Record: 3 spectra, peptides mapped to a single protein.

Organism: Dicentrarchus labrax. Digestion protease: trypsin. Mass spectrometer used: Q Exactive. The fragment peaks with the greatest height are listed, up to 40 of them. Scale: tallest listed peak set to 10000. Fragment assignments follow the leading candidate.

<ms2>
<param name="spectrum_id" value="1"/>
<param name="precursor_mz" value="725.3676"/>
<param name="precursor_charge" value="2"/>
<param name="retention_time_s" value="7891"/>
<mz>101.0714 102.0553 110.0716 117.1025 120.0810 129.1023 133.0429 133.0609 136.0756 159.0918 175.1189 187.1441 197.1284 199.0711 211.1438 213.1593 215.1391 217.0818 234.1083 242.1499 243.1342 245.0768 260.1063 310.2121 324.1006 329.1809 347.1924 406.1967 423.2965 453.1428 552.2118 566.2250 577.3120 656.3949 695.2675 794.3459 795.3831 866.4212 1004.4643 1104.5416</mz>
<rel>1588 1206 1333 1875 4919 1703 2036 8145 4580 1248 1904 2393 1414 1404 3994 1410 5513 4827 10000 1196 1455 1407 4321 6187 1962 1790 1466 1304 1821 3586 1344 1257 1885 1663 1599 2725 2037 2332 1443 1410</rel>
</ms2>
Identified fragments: y1 +N at 133.0609, y2 +T at 234.1083, y3 +I at 347.1924, y6 +PLV at 656.3949, b2 +VC(+57.02) at 260.1063, b4 +YE at 552.2118, b6 +LE at 794.3459, y2-NH3 at 217.0818, y3-H2O at 329.1809, IT-CO internal at 187.1441, IT-H2O internal at 197.1284, PL internal at 211.1438, LV internal at 213.1593, IT internal at 215.1391, EL internal at 243.1342, PLV internal at 310.2121, C(+57.02)Y internal at 324.1006, YEL internal at 406.1967, PLVI internal at 423.2965, C(+57.02)YE internal at 453.1428, C(+57.02)YEL internal at 566.2250, Imm-E at 102.0553, Imm-C(cam) at 133.0429, Imm-Y at 136.0756
Ranking:
* VC(+57.02)YELEPLVITN (99%)

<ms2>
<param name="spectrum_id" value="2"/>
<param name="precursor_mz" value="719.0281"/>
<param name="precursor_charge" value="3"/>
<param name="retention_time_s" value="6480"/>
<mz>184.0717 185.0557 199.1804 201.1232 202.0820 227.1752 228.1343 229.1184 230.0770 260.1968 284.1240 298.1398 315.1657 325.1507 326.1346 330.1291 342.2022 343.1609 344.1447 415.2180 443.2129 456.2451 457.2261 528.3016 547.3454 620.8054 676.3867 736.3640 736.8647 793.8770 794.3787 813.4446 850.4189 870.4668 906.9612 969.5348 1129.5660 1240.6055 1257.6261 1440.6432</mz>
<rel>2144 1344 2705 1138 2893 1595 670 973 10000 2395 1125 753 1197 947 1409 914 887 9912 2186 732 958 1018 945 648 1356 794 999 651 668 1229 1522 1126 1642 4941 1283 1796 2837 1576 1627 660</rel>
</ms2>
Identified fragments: y2 +LK at 260.1968, y5 +SSI at 547.3454, y6 +E at 676.3867, y7 +H at 813.4446, y8 +G at 870.4668, y9 +V at 969.5348, y10 +C(+57.02) at 1129.5660, y11 +Q at 1257.6261, y13++ +DV at 736.3640, y14++ +D at 793.8770, y15++ +L at 850.4189, y16++ +L at 906.9612, b2 +ND at 230.0770, b3 +I at 343.1609, b4 +L at 456.2451, y11-NH3 at 1240.6055, y11-NH3++ at 620.8054, b3-H2O at 325.1507, b3-NH3 at 326.1346, a2 at 202.0820, a3 at 315.1657, IL-CO internal at 199.1804, SI internal at 201.1232, IL internal at 227.1752, VQ internal at 228.1343, DI internal at 229.1184, DDV internal at 330.1291, DIL internal at 342.2022, LDD internal at 344.1447, LDDV internal at 443.2129, LLDD internal at 457.2261, y13++ 13C at 736.8647, y14++ 13C at 794.3787
Ranking:
* NDILLDDVQC(+57.02)VGHESSILK (99%)

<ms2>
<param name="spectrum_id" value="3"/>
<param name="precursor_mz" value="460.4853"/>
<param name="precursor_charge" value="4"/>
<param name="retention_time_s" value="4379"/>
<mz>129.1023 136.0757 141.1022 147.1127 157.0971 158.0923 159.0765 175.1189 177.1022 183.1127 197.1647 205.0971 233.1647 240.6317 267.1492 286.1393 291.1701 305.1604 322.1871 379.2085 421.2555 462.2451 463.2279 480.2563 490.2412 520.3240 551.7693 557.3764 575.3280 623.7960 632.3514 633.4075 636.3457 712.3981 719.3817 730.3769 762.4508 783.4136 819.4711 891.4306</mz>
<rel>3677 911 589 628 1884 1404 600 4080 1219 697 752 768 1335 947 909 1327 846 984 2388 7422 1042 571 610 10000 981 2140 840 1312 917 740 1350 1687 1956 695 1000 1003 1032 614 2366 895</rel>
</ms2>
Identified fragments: y1 +R at 175.1189, y2 +F at 322.1871, y3 +G at 379.2085, y4 +T at 480.2563, y4++ at 240.6317, b5 at 636.3457, b6 +F at 783.4136, b9++ +FGD at 551.7693, b11++ +SG at 623.7960, y1-NH3 at 158.0923, y2-NH3 at 305.1604, y4-H2O at 462.2451, y4-NH3 at 463.2279, y5-H2O at 575.3280, y6-H2O at 632.3514, y7-H2O at 719.3817, y9-H2O at 891.4306, TG internal at 159.0765, FG-CO internal at 177.1022, FG internal at 205.0971
Ranking:
* KIQEHFFGDSGLTGFR (99%)

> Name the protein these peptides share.
Soluble scavenger receptor cysteine-rich domain-containing protein SSC5D (LOC127367859, A0A8C4EB76).

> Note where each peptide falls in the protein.
NDILLDDVQCVGHESSILK (94-112), KIQEHFFGDSGLTGFR (388-403), VCYELEPLVITN (1259-1270).

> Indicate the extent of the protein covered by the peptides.
A total of 47 of 1270 residues (4%).